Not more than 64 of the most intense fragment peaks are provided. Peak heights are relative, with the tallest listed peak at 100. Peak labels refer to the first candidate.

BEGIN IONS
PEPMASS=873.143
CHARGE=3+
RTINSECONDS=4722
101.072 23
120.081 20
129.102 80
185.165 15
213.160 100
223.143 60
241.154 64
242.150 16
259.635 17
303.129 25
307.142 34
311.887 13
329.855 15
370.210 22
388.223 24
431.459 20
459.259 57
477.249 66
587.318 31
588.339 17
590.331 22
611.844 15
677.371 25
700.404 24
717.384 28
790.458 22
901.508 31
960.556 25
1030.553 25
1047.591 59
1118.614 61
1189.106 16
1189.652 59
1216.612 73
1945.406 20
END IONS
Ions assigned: y2 at 307.142, y4 at 477.249, y5 at 590.331, y6 at 677.371, y7 at 790.458, y9 at 960.556, y10 at 1047.591, y11 at 1118.614, y12 at 1189.652, b2 at 241.154, b3 at 388.223, b4 at 459.259, b5 at 587.318, b6 at 700.404, y1-H2O at 129.102, y10-NH3 at 1030.553, b2-H2O at 223.143, b3-H2O at 370.210, a2 at 213.160, int. QL at 242.150, imm Q at 101.072, imm F at 120.081
Peptide: (+26.02)-LTFAQLKEEVDKAASGLLSIGLC(+57.02)K
Match confidence: 90%
Not ruled out: n/a
Calculated mass: 2616.4197 Da
Explained intensity: 75%
Cleavages seen: 14 of 23
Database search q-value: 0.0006
Taxon: Homo sapiens

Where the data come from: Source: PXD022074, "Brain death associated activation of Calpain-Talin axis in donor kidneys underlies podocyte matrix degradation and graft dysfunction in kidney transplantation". Sample from Homo sapiens. The sample: run type: fraction series; material: kidney cortex biopsy, pooled; fraction: gel slice 12. The protein sample was treated with trypsin for digestion. Spectrometer: Q Exactive HF.